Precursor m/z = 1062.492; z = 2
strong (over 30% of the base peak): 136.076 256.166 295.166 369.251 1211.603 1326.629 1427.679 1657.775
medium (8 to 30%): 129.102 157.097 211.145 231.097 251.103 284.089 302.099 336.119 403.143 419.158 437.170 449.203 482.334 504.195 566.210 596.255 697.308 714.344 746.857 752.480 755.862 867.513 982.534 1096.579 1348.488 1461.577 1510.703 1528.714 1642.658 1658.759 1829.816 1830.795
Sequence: GVVLINRDDNDDTTEGDYI
Estimated confidence: very high, 99%
Modifications: none; Formula: C88H138N24O37; Theoretical neutral mass: 2122.9655 Da; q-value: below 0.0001; Residues whose order the peaks leave open: G1-V2, N6-R7, G16-D17, Y18-I19
Matched peaks: {"295.17": "y(2) +YI", "596.26": "y(5) +EGD", "697.31": "y(6) +T", "1642.66": "y(14)", "157.10": "b(2) +GV", "256.17": "b(3) +V", "369.25": "b(4) +L", "482.33": "b(5) +I", "752.48": "b(7) +NR", "867.51": "b(8) +D", "982.53": "b(9) +D", "1096.58": "b(10) +N", "1211.60": "b(11) +D", "1326.63": "b(12) +D", "1427.68": "b(13) +T", "714.34": "b(13)^2+", "1528.71": "b(14) +T", "1657.78": "b(15) +E", "1829.82": "b(17) +GD", "449.20": "y(4)-H2O", "1510.70": "b(14)-H2O", "755.86": "b(14)-H2O^2+", "129.10": "a(2)", "231.10": "int. TE", "284.09": "int. EGD-H2O", "302.10": "int. EGD", "336.12": "int. GDY", "136.08": "Y immonium"}

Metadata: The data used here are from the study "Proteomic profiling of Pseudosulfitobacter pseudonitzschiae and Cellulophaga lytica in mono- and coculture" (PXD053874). The study covers Cellulophaga lytica and Pseudosulfitobacter pseudonitzschiae. Recorded for this sample: material: cells from agar colonies; medium: RMAR agar (1.2% agar). Proteins were cut into peptides with trypsin. Run on Orbitrap Exploris 480, fragmented with HCD.